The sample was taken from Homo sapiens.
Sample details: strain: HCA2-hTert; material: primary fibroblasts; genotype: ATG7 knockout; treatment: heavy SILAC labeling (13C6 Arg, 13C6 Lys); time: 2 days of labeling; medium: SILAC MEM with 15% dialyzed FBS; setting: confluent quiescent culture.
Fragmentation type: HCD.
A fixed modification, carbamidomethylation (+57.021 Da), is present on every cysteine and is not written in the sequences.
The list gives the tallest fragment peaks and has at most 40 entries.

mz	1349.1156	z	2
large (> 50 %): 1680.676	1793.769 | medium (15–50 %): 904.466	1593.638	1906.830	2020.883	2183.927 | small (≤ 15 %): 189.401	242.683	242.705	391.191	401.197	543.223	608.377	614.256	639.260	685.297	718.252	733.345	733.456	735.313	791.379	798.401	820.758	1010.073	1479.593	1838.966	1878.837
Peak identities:
- 735.313: y(6)
- 1479.593: y(12)
- 1593.638: y(13) +N
- 1680.676: y(14) +S
- 1793.769: y(15) +I
- 1906.830: y(16) +I
- 2020.883: y(17) +N
- 2183.927: y(18) +Y
- 401.197: b(4)
- 791.379: b(7) +LYN
- 904.466: b(8) +I
- 391.191: internal-LYN
Leading candidate: ALDTLYNIISNEEEEEVEENSTR
ID confidence: 0.90
Modifications: none
Calculated monoisotopic mass: 2696.2301 Da
Mass error: -5.0 ppm
Explained intensity: 72%
Backbone bonds with an ion: 9 of 22
Source protein: General vesicular transport factor p115 (USO1, O60763)
Species: Homo sapiens
Stretches of unproven order: A1-T4, E12-V17, E18-R23